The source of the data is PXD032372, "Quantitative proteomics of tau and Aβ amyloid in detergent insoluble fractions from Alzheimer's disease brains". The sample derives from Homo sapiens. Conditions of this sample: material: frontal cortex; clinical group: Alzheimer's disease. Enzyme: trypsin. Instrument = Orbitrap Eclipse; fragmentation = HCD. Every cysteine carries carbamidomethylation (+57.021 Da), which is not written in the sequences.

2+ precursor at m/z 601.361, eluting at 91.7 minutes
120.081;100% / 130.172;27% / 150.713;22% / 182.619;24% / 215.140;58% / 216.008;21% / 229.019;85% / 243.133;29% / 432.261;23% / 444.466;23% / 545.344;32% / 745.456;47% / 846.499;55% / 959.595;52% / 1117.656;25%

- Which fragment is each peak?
  215.140 is a2; 243.133 is b2; 432.261 is y4; 545.344 is y5; 745.456 is y7; 846.499 is y8; 959.595 is y9

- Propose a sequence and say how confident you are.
  EIITSILLSGR, 99%